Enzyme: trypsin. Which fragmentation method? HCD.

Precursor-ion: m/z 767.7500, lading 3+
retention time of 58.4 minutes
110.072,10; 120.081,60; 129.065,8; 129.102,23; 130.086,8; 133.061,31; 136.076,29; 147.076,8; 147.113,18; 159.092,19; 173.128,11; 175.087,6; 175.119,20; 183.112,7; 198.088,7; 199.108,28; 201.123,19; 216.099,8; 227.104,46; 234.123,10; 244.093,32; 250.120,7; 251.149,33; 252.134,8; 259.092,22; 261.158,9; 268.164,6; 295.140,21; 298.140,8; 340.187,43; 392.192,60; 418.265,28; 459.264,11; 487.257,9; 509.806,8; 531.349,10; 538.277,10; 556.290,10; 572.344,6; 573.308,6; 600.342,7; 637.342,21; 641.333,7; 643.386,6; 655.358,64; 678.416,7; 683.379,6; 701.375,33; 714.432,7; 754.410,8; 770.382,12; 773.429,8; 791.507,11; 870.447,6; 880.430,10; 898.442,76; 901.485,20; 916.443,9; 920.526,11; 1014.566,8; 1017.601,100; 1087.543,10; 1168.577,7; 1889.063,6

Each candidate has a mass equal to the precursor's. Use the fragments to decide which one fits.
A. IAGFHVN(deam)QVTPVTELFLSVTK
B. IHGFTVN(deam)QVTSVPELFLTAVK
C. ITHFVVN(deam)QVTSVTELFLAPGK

The answer is B.

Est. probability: 85%
Interpreted peaks: 147.113 = y1, 418.265 = y4, 531.349 = y5, 678.416 = y6, 791.507 = y7, 1017.601 = y9, 251.149 = b2, 556.290 = b5, 655.358 = b6, 770.382 = b7, 898.442 = b8, 129.102 = y1-H2O, 130.086 = y1-NH3, 201.123 = y4-NH3²⁺, 538.277 = b5-H2O, 637.342 = b6-H2O, 880.430 = b8-H2O, 1168.577 = b11-NH3, 870.447 = a8, 199.108 = PE-CO internal, 216.099 = N(deam)Q-CO internal, 227.104 = PE internal, 244.093 = N(deam)Q internal, 261.158 = LF internal, 340.187 = PEL internal, 487.257 = PELF internal, 600.342 = PELFL internal, 110.072 = Imm-H, 120.081 = Imm-F